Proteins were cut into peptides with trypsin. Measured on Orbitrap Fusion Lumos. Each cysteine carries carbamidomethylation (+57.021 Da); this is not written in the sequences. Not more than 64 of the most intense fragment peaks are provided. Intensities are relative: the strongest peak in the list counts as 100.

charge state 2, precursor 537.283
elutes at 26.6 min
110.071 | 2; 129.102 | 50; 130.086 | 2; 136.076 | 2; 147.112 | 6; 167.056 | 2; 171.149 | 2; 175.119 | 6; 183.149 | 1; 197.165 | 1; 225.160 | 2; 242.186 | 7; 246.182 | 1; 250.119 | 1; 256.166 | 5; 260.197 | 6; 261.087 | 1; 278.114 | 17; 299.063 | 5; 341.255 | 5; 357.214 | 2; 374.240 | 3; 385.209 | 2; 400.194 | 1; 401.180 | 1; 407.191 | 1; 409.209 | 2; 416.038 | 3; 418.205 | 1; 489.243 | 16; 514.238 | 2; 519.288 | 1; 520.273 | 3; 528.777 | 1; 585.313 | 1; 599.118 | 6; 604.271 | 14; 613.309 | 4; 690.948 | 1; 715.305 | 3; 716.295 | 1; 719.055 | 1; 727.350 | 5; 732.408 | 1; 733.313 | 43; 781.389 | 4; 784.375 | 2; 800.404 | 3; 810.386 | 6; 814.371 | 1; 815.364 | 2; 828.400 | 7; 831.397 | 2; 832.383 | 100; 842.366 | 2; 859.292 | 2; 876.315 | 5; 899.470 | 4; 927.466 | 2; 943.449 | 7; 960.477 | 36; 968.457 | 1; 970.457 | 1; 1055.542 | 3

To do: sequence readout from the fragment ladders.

The precursor ion (m/z 537.283, charge 2+) has a neutral mass of 1072.551 Da.

y series from the C-terminal end, starting value H2O + H+ (19.018):
y1 175.119: +156.101 = R
y3 418.205: +243.086 = a gap (could be D + Q, or E + N, or G + W, in either order)
y4 489.243: +71.038 = A
y5 604.271: +115.028 = D
y6 733.313: +129.042 = E
y7 832.383: +99.070 = V
y8 960.477: +128.094 = K
From the end of the y ladder to the whole peptide (MH+): 113.08 = L/I

Stepping through the b ions from the N-terminus, beginning from a proton (1.007):
b2 242.186: +241.179 = a gap (could be K + L/I, in either order)
b3 341.255: +99.069 = V

Result: LKVEDA<243.086>R, incomplete where a mass is shown. Leu and Ile weigh the same, so both are written L.

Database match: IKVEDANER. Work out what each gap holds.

Gap 243.086 -> NE (243.086)
Total: 1072.551 Da calculated, 1072.551 Da from the precursor.

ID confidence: confident
Peak annotations:
175.119 y1
225.160 b2-NH3
242.186 b2
341.255 b3
357.214 KVE internal
400.194 y3-H2O
401.180 y3-NH3
418.205 y3
489.243 y4
528.777 prec-NH3++
604.271 y5
715.305 y6-H2O
733.313 y6
814.371 y7-H2O
832.383 y7
943.449 y8-NH3
960.477 y8